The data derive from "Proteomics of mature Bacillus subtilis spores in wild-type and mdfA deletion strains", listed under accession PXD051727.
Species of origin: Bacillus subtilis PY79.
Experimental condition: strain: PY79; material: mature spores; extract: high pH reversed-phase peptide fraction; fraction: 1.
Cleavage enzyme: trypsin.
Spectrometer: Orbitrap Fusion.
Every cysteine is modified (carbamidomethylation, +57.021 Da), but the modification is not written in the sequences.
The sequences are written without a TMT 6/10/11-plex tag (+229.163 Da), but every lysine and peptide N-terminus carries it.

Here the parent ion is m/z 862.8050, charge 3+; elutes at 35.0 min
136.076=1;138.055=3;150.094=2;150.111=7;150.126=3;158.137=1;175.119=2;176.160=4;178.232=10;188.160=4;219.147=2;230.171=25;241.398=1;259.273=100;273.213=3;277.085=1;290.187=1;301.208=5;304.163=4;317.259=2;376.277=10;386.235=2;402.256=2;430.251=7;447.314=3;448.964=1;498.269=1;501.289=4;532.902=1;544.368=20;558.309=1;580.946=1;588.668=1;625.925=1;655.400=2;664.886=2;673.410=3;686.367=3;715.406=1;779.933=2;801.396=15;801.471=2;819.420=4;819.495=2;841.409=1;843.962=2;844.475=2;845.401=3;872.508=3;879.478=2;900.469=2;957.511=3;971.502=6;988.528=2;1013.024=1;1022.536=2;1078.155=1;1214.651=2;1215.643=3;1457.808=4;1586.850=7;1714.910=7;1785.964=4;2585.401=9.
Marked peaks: 376.277 y1 +K | 447.314 y2 +A | 544.368 y3 +P | 673.410 y4 +E | 801.471 y5 +Q | 872.508 y6 +A | 301.208 b1 +A | 430.251 b2 +E | 501.289 b3 +A | 558.309 b4 +G | 686.367 b5 +Q | 801.396 b6 +D | 900.469 b7 +V | 971.502 b8 +A | 664.886 b9²⁺ +K | 1457.808 b10 +E | 1586.850 b11 +E | 1714.910 b12 +Q | 957.511 b14²⁺ +AQ | 655.400 y4-H2O | 1013.024 b15-H2O²⁺ | 273.213 a1 | 402.256 a2 | 230.171 tag ion
Possible sequences:
1. AEAGQDVAKEEQAQEPAK	99%
Modified residues: only the fixed ones; Chemical formula: C102[13C]12H187N26[15N]3O38; Calculated mass: 2585.3905 Da; Matched intensity: 42%; Bonds covered: 17 of 17; Source protein: Dihydrolipoyllysine-residue acetyltransferase component of pyruvate dehydrogenase complex (pdhC, P21883); Residues: 105-122; Neutral mass: 2585.393 Da